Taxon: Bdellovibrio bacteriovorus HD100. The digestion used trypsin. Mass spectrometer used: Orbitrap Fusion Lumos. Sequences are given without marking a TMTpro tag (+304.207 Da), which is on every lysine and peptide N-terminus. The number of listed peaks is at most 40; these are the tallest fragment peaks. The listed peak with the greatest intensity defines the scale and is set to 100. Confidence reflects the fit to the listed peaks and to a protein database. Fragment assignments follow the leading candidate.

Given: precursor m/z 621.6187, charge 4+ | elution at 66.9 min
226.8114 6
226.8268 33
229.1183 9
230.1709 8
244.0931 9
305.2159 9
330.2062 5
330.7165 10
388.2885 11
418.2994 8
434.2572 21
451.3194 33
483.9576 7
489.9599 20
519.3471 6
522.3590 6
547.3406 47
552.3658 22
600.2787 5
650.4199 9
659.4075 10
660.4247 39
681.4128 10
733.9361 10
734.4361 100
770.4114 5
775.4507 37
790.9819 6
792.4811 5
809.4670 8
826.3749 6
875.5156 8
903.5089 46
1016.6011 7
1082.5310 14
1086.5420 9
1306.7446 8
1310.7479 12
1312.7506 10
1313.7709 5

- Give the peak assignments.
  [(734.4361, "y7++"), (547.3406, "b2+"), (903.5089, "b5+"), (660.4247, "b3+"), (775.4507, "b4+"), (451.3194, "y1+"), (552.3658, "y2+"), (434.2572, "b1+"), (489.9599, "y7+++"), (681.4128, "y3+"), (659.4075, "int. PEK"), (244.0931, "int. DQ"), (229.1183, "int. LD"), (305.2159, "intact tag"), (809.4670, "y4+"), (875.5156, "a5+"), (1016.6011, "b6+"), (790.9819, "y8++"), (519.3471, "a2+")]

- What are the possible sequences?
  {"EILDQLPEKQETK": "99%"}

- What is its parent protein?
  Putative helicase/SNF2 family domain protein (Bd1666, Q6MMG5), residues 1075 to 1087.